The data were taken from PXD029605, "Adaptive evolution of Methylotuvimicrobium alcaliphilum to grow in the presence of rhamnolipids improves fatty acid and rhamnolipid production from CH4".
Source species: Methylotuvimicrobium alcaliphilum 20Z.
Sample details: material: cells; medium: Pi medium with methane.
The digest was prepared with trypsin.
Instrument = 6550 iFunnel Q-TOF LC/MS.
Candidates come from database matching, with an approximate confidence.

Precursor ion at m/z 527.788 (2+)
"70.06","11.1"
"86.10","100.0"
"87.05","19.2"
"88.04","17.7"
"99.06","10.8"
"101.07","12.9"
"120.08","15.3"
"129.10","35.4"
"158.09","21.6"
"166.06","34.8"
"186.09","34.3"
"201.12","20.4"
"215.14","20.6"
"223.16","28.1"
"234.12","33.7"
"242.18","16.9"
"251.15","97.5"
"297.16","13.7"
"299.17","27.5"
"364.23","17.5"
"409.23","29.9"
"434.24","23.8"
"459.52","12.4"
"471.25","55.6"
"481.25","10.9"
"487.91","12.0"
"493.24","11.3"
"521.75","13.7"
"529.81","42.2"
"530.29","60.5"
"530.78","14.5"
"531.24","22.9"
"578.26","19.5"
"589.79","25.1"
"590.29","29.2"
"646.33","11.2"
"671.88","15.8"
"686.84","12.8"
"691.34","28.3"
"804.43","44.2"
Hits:
1. LHILGEMNK (almost certain)
Modifications: none
Formula: C46H79N13O13S
Theoretical neutral mass: 1053.5641 Da
Cleavages seen: 4 of 8
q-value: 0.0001
Source protein: Polyribonucleotide nucleotidyltransferase (pnp, G4T3D9)
Organism: Methylotuvimicrobium alcaliphilum
Neutral mass: 1053.561 Da
Order not fixed by the main ion series: G5-K9
Assignments: 86.10: Imm-L/I; 87.05: Imm-N; 129.10: y1-18; 223.16: a2; 251.15: b2; 364.23: b3; 471.25: y8(2+); 578.26: y5; 691.34: y6; 804.43: y7